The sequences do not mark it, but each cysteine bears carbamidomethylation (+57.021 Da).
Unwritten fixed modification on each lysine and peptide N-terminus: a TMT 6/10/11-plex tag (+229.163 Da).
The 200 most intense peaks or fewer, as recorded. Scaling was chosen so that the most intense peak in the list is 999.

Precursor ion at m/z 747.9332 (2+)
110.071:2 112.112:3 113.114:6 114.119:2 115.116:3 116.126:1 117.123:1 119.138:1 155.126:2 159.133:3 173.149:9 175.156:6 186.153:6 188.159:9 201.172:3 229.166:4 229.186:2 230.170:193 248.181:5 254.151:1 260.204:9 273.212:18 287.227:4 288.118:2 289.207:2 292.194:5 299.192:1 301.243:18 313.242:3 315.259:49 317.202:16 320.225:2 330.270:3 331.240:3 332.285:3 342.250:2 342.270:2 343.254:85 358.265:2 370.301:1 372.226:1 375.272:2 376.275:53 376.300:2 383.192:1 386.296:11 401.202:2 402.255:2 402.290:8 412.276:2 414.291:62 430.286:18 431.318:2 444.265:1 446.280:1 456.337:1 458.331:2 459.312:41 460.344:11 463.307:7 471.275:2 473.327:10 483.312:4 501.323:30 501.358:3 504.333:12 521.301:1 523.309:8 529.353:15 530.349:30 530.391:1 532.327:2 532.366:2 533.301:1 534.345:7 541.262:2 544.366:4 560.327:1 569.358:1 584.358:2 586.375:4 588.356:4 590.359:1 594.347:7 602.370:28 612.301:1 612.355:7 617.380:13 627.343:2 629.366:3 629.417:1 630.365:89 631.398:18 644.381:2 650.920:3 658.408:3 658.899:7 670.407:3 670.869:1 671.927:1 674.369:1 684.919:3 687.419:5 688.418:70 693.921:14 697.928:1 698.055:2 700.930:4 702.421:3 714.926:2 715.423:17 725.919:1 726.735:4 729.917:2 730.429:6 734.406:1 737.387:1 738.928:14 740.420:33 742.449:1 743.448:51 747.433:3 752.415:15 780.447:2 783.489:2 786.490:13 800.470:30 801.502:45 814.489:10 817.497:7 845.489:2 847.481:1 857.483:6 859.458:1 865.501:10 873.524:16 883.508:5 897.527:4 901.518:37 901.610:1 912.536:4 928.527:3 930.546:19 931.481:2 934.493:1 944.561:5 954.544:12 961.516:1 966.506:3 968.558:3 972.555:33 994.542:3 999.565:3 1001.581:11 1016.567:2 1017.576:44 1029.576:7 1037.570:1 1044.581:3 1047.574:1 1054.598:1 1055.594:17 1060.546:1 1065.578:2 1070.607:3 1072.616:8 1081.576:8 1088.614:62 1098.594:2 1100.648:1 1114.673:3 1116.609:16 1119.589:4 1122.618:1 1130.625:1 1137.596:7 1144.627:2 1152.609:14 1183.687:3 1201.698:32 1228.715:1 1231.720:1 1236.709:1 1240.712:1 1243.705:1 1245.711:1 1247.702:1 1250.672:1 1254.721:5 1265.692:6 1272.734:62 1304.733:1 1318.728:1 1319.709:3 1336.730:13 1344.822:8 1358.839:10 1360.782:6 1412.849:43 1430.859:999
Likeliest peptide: LASELGTAM[Oxidation]K
Confidence: high, 99%
Chemical formula: C59[13C]8H117N13[15N]2O20S; Calculated mass: 1493.8529 Da; Precursor mass error: -0.7 ppm; Bonds covered: 9 of 9; Species: Staphylococcus aureus
Identified fragments:
| m/z | ion |
|---|---|
| 376.275 | y_1 |
| 523.309 | y_2 |
| 594.347 | y_3 |
| 752.415 | y_5 |
| 865.501 | y_6 |
| 994.542 | y_7 |
| 1081.576 | y_8 |
| 1152.609 | y_9 |
| 343.254 | b_1 |
| 414.291 | b_2 |
| 501.323 | b_3 |
| 630.365 | b_4 |
| 743.448 | b_5 |
| 800.470 | b_6 |
| 901.518 | b_7 |
| 972.555 | b_8 |
| 1119.589 | b_9 |
| 358.265 | y_1-18 |
| 459.312 | y_2-64 |
| 530.349 | y_3-64 |
| 631.398 | y_4-64 |
| 688.418 | y_5-64 |
| 734.406 | y_5-18 |
| 801.502 | y_6-64 |
| 930.546 | y_7-64 |
| 1017.576 | y_8-64 |
| 1088.614 | y_9-64 |
| 483.312 | b_3-18 |
| 612.355 | b_4-18 |
| 883.508 | b_7-18 |
| 954.544 | b_8-18 |
| 1055.594 | b_9-64 |
| 315.259 | a_1 |
| 386.296 | a_2 |
| 473.327 | a_3 |
| 602.370 | a_4 |
| 873.524 | a_7 |
| 944.561 | a_8 |
| 738.928 | prec-18^2+ |
| 288.118 | internal ASE |
| 401.202 | internal ASEL |
| 230.170 | cleaved tag |

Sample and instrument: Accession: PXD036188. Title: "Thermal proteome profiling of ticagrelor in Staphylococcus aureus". Material from Staphylococcus aureus was analysed. Conditions of this sample: tmt mix: ticagrelor doses and temperatures (2D thermal proteome profiling). Cleavage enzyme: trypsin. Spectra from Q Exactive.